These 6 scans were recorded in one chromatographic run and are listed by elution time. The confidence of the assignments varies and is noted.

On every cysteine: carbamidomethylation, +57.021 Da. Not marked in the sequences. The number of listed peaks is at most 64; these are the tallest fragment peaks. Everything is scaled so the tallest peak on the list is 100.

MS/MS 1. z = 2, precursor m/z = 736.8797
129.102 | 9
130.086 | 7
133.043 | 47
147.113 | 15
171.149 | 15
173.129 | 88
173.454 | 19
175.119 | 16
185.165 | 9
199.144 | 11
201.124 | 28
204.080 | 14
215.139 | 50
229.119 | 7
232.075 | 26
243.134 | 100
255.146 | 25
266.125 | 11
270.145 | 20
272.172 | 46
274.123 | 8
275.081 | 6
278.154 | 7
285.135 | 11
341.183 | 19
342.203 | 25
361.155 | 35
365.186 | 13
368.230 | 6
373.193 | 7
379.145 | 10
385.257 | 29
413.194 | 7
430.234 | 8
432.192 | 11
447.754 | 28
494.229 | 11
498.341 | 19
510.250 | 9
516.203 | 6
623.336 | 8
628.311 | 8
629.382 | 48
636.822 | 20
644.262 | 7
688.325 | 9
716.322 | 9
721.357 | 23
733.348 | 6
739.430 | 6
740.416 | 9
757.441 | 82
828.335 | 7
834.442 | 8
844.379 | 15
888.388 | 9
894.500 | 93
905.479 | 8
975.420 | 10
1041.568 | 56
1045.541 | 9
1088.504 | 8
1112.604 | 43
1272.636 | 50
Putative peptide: SICAFHQMILPR
How sure: 0.99
Monoisotopic mass: 1471.7428 Da
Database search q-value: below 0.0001
From protein: Glutaconyl-CoA decarboxylase subunit alpha (gcdA, D5RC23)
Residues: 562-573
Peak labels:
129.102 | 9 [unknown]
130.086 | 7 [unknown]
133.043 | 47 [C(cam) immonium]
147.113 | 15 [unknown]
171.149 | 15 [unknown]
173.129 | 88 [a2]
173.454 | 19 [unknown]
175.119 | 16 [y1]
185.165 | 9 [unknown]
199.144 | 11 [unknown]
201.124 | 28 [b2]
204.080 | 14 [int(CA-CO)]
215.139 | 50 [unknown]
229.119 | 7 [unknown]
232.075 | 26 [int(CA)]
243.134 | 100 [unknown]
255.146 | 25 [y2-NH3]
266.125 | 11 [int(HQ)]
270.145 | 20 [unknown]
272.172 | 46 [y2]
274.123 | 8 [int(IC)]
275.081 | 6 [unknown]
278.154 | 7 [unknown]
285.135 | 11 [int(FH)]
341.183 | 19 [unknown]
342.203 | 25 [unknown]
361.155 | 35 [b3]
365.186 | 13 [unknown]
368.230 | 6 [y3-NH3]
373.193 | 7 [int(QMI)]
379.145 | 10 [int(CAF)]
385.257 | 29 [y3]
413.194 | 7 [int(FHQ)]
430.234 | 8 [unknown]
432.192 | 11 [b4]
447.754 | 28 [y7^2]
494.229 | 11 [unknown]
498.341 | 19 [y4]
510.250 | 9 [int(HQMI)]
516.203 | 6 [int(CAFH)]
623.336 | 8 [unknown]
628.311 | 8 [y10-NH3^2]
629.382 | 48 [y5]
636.822 | 20 [y10^2]
644.262 | 7 [unknown]
688.325 | 9 [a6]
716.322 | 9 [b6]
721.357 | 23 [unknown]
733.348 | 6 [unknown]
739.430 | 6 [unknown]
740.416 | 9 [y6-NH3]
757.441 | 82 [y6]
828.335 | 7 [unknown]
834.442 | 8 [unknown]
844.379 | 15 [b7]
888.388 | 9 [unknown]
894.500 | 93 [y7]
905.479 | 8 [unknown]
975.420 | 10 [b8]
1041.568 | 56 [y8]
1045.541 | 9 [unknown]
1088.504 | 8 [b9]
1112.604 | 43 [y9]
1272.636 | 50 [y10]

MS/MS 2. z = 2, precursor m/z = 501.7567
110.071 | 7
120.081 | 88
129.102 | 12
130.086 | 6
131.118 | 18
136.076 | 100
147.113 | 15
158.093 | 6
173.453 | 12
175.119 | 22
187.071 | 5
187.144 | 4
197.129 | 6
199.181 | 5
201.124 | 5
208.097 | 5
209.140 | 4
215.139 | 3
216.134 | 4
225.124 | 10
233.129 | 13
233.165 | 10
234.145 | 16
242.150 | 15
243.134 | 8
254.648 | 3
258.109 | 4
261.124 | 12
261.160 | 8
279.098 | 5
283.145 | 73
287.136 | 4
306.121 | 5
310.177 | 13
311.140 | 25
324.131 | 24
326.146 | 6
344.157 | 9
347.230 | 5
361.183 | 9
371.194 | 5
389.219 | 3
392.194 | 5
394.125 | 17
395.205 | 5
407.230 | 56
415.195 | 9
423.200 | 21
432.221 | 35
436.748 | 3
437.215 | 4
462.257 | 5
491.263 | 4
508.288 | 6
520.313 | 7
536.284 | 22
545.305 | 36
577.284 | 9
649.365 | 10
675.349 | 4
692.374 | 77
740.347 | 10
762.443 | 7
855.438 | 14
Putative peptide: FYFLAGER
How sure: 0.99
Monoisotopic mass: 1001.4971 Da
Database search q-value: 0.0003
From protein: Threonine/alanine tRNA ligase second additional domain protein (HMPREF0397_2077, D5RFU2)
Residues: 207-214
Peak labels:
110.071 | 7 [unknown]
120.081 | 88 [F immonium]
129.102 | 12 [unknown]
130.086 | 6 [unknown]
131.118 | 18 [unknown]
136.076 | 100 [Y immonium]
147.113 | 15 [unknown]
158.093 | 6 [y1-NH3]
173.453 | 12 [unknown]
175.119 | 22 [y1]
187.071 | 5 [unknown]
187.144 | 4 [unknown]
197.129 | 6 [unknown]
199.181 | 5 [unknown]
201.124 | 5 [unknown]
208.097 | 5 [unknown]
209.140 | 4 [unknown]
215.139 | 3 [unknown]
216.134 | 4 [unknown]
225.124 | 10 [unknown]
233.129 | 13 [unknown]
233.165 | 10 [int(FL-CO)]
234.145 | 16 [unknown]
242.150 | 15 [int(LAG)]
243.134 | 8 [unknown]
254.648 | 3 [unknown]
258.109 | 4 [int(AGE)]
261.124 | 12 [unknown]
261.160 | 8 [int(FL)]
279.098 | 5 [unknown]
283.145 | 73 [a2]
287.136 | 4 [y2-NH3]
306.121 | 5 [unknown]
310.177 | 13 [unknown]
311.140 | 25 [b2]
324.131 | 24 [unknown]
326.146 | 6 [unknown]
344.157 | 9 [y3-NH3]
347.230 | 5 [unknown]
361.183 | 9 [y3]
371.194 | 5 [int(LAGE)]
389.219 | 3 [int(FLAG)]
392.194 | 5 [unknown]
394.125 | 17 [unknown]
395.205 | 5 [unknown]
407.230 | 56 [unknown]
415.195 | 9 [y4-NH3]
423.200 | 21 [unknown]
432.221 | 35 [y4]
436.748 | 3 [unknown]
437.215 | 4 [unknown]
462.257 | 5 [unknown]
491.263 | 4 [unknown]
508.288 | 6 [unknown]
520.313 | 7 [unknown]
536.284 | 22 [unknown]
545.305 | 36 [y5]
577.284 | 9 [unknown]
649.365 | 10 [unknown]
675.349 | 4 [y6-NH3]
692.374 | 77 [y6]
740.347 | 10 [unknown]
762.443 | 7 [unknown]
855.438 | 14 [y7]
Probable co-eluting peptide: GEHVLIIYDDLSK (3+), giving 147.113 is y1, 187.071 is b2, 234.145 is y2, 324.131 is b3, 347.230 is y3, 423.200 is b4, 462.257 is y4, 536.284 is b5, 577.284 is y5, 649.365 is b6, 740.347 is y6

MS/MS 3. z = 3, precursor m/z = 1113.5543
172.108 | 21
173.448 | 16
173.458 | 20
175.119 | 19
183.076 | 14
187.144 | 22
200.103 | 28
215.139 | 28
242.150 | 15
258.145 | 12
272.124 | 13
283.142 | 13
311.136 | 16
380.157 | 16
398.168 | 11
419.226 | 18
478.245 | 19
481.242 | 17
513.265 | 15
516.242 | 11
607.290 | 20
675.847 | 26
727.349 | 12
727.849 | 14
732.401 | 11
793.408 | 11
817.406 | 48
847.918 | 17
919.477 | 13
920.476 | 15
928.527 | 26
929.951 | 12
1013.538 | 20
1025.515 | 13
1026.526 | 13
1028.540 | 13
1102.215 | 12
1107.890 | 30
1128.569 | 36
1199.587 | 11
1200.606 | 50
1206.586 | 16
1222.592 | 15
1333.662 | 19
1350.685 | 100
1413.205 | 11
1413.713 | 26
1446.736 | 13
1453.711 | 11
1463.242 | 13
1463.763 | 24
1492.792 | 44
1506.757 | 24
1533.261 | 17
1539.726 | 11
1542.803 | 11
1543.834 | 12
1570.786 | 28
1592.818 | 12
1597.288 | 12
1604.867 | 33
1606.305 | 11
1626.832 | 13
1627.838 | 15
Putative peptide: QAGASVGCSRPVAETLQYLPLDRYVGMSGQK
How sure: 0.90
Monoisotopic mass: 3337.6547 Da
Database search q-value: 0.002
From protein: Rubredoxin (bcd, D5RDA0)
Residues: 467-497
Peak labels:
172.108 | 21 [a2]
173.448 | 16 [unknown]
173.458 | 20 [unknown]
175.119 | 19 [unknown]
183.076 | 14 [b2-NH3]
187.144 | 22 [int(TL-CO)]
200.103 | 28 [b2]
215.139 | 28 [int(TL)]
242.150 | 15 [int(LQ)]
258.145 | 12 [y2-NH3]
272.124 | 13 [unknown]
283.142 | 13 [unknown]
311.136 | 16 [b4-NH3]
380.157 | 16 [unknown]
398.168 | 11 [b5-NH3]
419.226 | 18 [y4]
478.245 | 19 [unknown]
481.242 | 17 [unknown]
513.265 | 15 [y9^2]
516.242 | 11 [unknown]
607.290 | 20 [y6]
675.847 | 26 [y12^2]
727.349 | 12 [b15-H2O^2]
727.849 | 14 [b15-NH3^2]
732.401 | 11 [unknown]
793.408 | 11 [unknown]
817.406 | 48 [unknown]
847.918 | 17 [b17-H2O^2]
919.477 | 13 [unknown]
920.476 | 15 [unknown]
928.527 | 26 [unknown]
929.951 | 12 [b18-NH3^2]
1013.538 | 20 [unknown]
1025.515 | 13 [y9]
1026.526 | 13 [y9 13C]
1028.540 | 13 [unknown]
1102.215 | 12 [unknown]
1107.890 | 30 [parent-NH3^3]
1128.569 | 36 [unknown]
1199.587 | 11 [unknown]
1200.606 | 50 [unknown]
1206.586 | 16 [unknown]
1222.592 | 15 [unknown]
1333.662 | 19 [y12-NH3]
1350.685 | 100 [y12]
1413.205 | 11 [y25^2]
1413.713 | 26 [y25^2 13C]
1446.736 | 13 [y13-NH3]
1453.711 | 11 [unknown]
1463.242 | 13 [unknown]
1463.763 | 24 [y13]
1492.792 | 44 [unknown]
1506.757 | 24 [unknown]
1533.261 | 17 [y28-NH3^2]
1539.726 | 11 [unknown]
1542.803 | 11 [unknown]
1543.834 | 12 [unknown]
1570.786 | 28 [unknown]
1592.818 | 12 [unknown]
1597.288 | 12 [y30-NH3^2]
1604.867 | 33 [unknown]
1606.305 | 11 [unknown]
1626.832 | 13 [y14]
1627.838 | 15 [y14 13C]

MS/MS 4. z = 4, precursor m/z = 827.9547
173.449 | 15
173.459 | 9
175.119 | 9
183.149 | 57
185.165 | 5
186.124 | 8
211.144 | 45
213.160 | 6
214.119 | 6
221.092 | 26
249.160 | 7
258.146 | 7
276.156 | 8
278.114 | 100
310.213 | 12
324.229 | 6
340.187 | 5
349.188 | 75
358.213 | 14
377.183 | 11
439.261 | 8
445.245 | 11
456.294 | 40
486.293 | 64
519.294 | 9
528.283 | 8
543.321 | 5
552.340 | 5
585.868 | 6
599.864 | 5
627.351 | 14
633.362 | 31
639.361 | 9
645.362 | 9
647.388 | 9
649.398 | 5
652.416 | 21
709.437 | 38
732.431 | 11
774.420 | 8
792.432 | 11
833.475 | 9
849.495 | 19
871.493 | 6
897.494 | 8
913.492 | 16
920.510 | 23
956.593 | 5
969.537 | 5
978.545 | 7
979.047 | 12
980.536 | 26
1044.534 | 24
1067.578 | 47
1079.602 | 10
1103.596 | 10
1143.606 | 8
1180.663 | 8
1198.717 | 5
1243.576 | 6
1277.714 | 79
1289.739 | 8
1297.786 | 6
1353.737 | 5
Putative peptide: KYNLKPLVEIVATGTGGVDPLVMGM[Oxidation]GPVPAIR
How sure: 0.80
Other candidates: KYNLKPLVEIVATGTGGVDPLVM[Oxidation]GMGPVPAIR 0.10
From protein: Acetyl-CoA C-acetyltransferase (atoB, D5RE94)
Residues: 267-298
Peak labels for the first candidate:
173.449 | 15 [unknown]
173.459 | 9 [unknown]
175.119 | 9 [y1]
183.149 | 57 [unknown]
185.165 | 5 [unknown]
186.124 | 8 [unknown]
211.144 | 45 [unknown]
213.160 | 6 [unknown]
214.119 | 6 [int(GGV)]
221.092 | 26 [unknown]
249.160 | 7 [unknown]
258.146 | 7 [unknown]
276.156 | 8 [unknown]
278.114 | 100 [unknown]
310.213 | 12 [int(PLV)]
324.229 | 6 [unknown]
340.187 | 5 [unknown]
349.188 | 75 [unknown]
358.213 | 14 [unknown]
377.183 | 11 [unknown]
439.261 | 8 [unknown]
445.245 | 11 [unknown]
456.294 | 40 [y4]
486.293 | 64 [unknown]
519.294 | 9 [b4]
528.283 | 8 [unknown]
543.321 | 5 [b9^2]
552.340 | 5 [int(PLVEI)]
585.868 | 6 [unknown]
599.864 | 5 [b10^2]
627.351 | 14 [unknown]
633.362 | 31 [unknown]
639.361 | 9 [unknown]
645.362 | 9 [unknown]
647.388 | 9 [b5]
649.398 | 5 [b11^2]
652.416 | 21 [y6]
709.437 | 38 [y7]
732.431 | 11 [unknown]
774.420 | 8 [unknown]
792.432 | 11 [unknown]
833.475 | 9 [unknown]
849.495 | 19 [y9-CH4SO]
871.493 | 6 [b17^2]
897.494 | 8 [unknown]
913.492 | 16 [y9]
920.510 | 23 [unknown]
956.593 | 5 [b8]
969.537 | 5 [b19-H2O^2]
978.545 | 7 [b19^2]
979.047 | 12 [b19^2 13C]
980.536 | 26 [y10-CH4SO]
1044.534 | 24 [y10]
1067.578 | 47 [unknown]
1079.602 | 10 [y11-CH4SO]
1103.596 | 10 [y23-H2O^2]
1143.606 | 8 [y11]
1180.663 | 8 [unknown]
1198.717 | 5 [b10]
1243.576 | 6 [unknown]
1277.714 | 79 [unknown]
1289.739 | 8 [y13-CH4SO]
1297.786 | 6 [b11]
1353.737 | 5 [y13]
Probable co-eluting peptide: YGGVPIFSTVFPIEK (2+), giving 221.092 is b2, 276.156 is y2, 278.114 is b3, 377.183 is b4, 486.293 is y4, 633.362 is y5, 732.431 is y6, 833.475 is y7, 920.510 is y8, 1067.578 is y9, 1180.663 is y10, 1277.714 is y11

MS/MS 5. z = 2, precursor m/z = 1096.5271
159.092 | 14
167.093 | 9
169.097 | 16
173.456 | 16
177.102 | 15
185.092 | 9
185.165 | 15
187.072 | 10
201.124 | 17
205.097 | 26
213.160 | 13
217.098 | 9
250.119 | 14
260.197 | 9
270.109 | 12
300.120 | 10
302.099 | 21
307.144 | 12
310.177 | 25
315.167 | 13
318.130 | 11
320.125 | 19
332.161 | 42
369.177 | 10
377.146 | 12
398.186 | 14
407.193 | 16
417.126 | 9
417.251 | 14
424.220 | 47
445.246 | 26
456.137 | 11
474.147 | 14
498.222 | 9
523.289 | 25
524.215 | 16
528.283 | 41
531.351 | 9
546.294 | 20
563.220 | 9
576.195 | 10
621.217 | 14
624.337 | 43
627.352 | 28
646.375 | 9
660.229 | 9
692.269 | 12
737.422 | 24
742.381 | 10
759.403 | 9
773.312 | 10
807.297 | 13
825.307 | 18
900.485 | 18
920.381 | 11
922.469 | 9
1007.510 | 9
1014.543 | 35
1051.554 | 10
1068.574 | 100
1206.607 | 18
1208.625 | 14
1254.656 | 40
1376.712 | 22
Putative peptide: FGFGDGEDIWPAYLTVNYK
How sure: 0.90
Monoisotopic mass: 2191.0262 Da
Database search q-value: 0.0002
From protein: 34 kDa membrane antigen (HMPREF0397_0432, D5RB47)
Residues: 103-121
Peak labels:
159.092 | 14 [W immonium]
167.093 | 9 [unknown]
169.097 | 16 [int(PA)]
173.456 | 16 [unknown]
177.102 | 15 [a2]
185.092 | 9 [unknown]
185.165 | 15 [unknown]
187.072 | 10 [int(GE)]
201.124 | 17 [int(TV)]
205.097 | 26 [b2]
213.160 | 13 [unknown]
217.098 | 9 [unknown]
250.119 | 14 [unknown]
260.197 | 9 [unknown]
270.109 | 12 [unknown]
300.120 | 10 [unknown]
302.099 | 21 [int(DGE)]
307.144 | 12 [unknown]
310.177 | 25 [y2]
315.167 | 13 [int(TVN)]
318.130 | 11 [unknown]
320.125 | 19 [int(FGD)]
332.161 | 42 [int(PAY)]
369.177 | 10 [unknown]
377.146 | 12 [int(GFGD)]
398.186 | 14 [unknown]
407.193 | 16 [y3-NH3]
417.126 | 9 [int(DGED)]
417.251 | 14 [unknown]
424.220 | 47 [y3]
445.246 | 26 [int(PAYL)]
456.137 | 11 [unknown]
474.147 | 14 [unknown]
498.222 | 9 [unknown]
523.289 | 25 [y4]
524.215 | 16 [b5]
528.283 | 41 [unknown]
531.351 | 9 [unknown]
546.294 | 20 [int(PAYLT)]
563.220 | 9 [unknown]
576.195 | 10 [unknown]
621.217 | 14 [unknown]
624.337 | 43 [y5]
627.352 | 28 [unknown]
646.375 | 9 [unknown]
660.229 | 9 [unknown]
692.269 | 12 [b7-H2O]
737.422 | 24 [y6]
742.381 | 10 [unknown]
759.403 | 9 [unknown]
773.312 | 10 [unknown]
807.297 | 13 [b8-H2O]
825.307 | 18 [b8]
900.485 | 18 [y7]
920.381 | 11 [b9-H2O]
922.469 | 9 [unknown]
1007.510 | 9 [unknown]
1014.543 | 35 [unknown]
1051.554 | 10 [y9-NH3]
1068.574 | 100 [y9]
1206.607 | 18 [unknown]
1208.625 | 14 [unknown]
1254.656 | 40 [y10]
1376.712 | 22 [unknown]

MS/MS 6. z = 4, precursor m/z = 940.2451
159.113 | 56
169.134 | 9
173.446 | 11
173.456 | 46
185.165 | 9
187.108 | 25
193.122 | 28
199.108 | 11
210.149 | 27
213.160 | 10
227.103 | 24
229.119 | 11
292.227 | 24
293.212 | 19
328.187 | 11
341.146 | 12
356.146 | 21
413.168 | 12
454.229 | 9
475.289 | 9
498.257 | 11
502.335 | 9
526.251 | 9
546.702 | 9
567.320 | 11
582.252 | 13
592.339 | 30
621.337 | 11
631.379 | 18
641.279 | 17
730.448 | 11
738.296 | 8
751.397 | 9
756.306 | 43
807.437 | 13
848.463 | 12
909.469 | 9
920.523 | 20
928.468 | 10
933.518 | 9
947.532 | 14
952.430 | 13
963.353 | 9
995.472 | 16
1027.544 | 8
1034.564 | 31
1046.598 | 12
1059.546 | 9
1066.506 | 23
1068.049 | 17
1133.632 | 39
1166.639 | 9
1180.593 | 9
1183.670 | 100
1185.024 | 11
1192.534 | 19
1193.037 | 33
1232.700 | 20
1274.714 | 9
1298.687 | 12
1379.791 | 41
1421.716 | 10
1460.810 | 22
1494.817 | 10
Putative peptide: SVLDLAAHINVVLDYPEEGIDDPVPENLVENLKK
How sure: 0.90
Monoisotopic mass: 3756.9462 Da
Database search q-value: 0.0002
From protein: tRNA modification GTPase MnmE (trmE, D5RE68)
Residues: 165-198
Peak labels:
159.113 | 56 [a2]
169.134 | 9 [unknown]
173.446 | 11 [unknown]
173.456 | 46 [unknown]
185.165 | 9 [int(VL-CO)]
187.108 | 25 [b2]
193.122 | 28 [unknown]
199.108 | 11 [int(PE-CO)]
210.149 | 27 [unknown]
213.160 | 10 [int(VL)]
227.103 | 24 [int(PE)]
229.119 | 11 [int(LD)]
292.227 | 24 [unknown]
293.212 | 19 [unknown]
328.187 | 11 [int(VLD)]
341.146 | 12 [int(PEN)]
356.146 | 21 [int(PEE)]
413.168 | 12 [int(PEEG)]
454.229 | 9 [int(PENL)]
475.289 | 9 [unknown]
498.257 | 11 [unknown]
502.335 | 9 [y4]
526.251 | 9 [int(PEEGI)]
546.702 | 9 [unknown]
567.320 | 11 [b11^2]
582.252 | 13 [unknown]
592.339 | 30 [y10^2]
621.337 | 11 [unknown]
631.379 | 18 [y5]
641.279 | 17 [int(PEEGID)]
730.448 | 11 [y6]
738.296 | 8 [unknown]
751.397 | 9 [unknown]
756.306 | 43 [unknown]
807.437 | 13 [b8]
848.463 | 12 [unknown]
909.469 | 9 [unknown]
920.523 | 20 [b9]
928.468 | 10 [unknown]
933.518 | 9 [unknown]
947.532 | 14 [unknown]
952.430 | 13 [unknown]
963.353 | 9 [unknown]
995.472 | 16 [unknown]
1027.544 | 8 [unknown]
1034.564 | 31 [b10]
1046.598 | 12 [unknown]
1059.546 | 9 [unknown]
1066.506 | 23 [unknown]
1068.049 | 17 [y19^2]
1133.632 | 39 [b11]
1166.639 | 9 [y10-NH3]
1180.593 | 9 [unknown]
1183.670 | 100 [y10]
1185.024 | 11 [unknown]
1192.534 | 19 [unknown]
1193.037 | 33 [unknown]
1232.700 | 20 [b12]
1274.714 | 9 [unknown]
1298.687 | 12 [unknown]
1379.791 | 41 [y12]
1421.716 | 10 [unknown]
1460.810 | 22 [b14]
1494.817 | 10 [y13]

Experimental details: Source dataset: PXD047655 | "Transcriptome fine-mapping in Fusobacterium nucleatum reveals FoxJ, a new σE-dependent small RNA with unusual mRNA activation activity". Sampled organism(s): Fusobacterium nucleatum subsp. nucleatum ATCC 23726. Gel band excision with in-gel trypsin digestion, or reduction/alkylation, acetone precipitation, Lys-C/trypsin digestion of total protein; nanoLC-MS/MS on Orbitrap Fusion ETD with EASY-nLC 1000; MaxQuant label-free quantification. The sample: strain: ATCC 23726; material: cells; genome: NZ_CP028109.1. The protease used was trypsin. How were the spectra acquired? On Orbitrap Fusion, using HCD.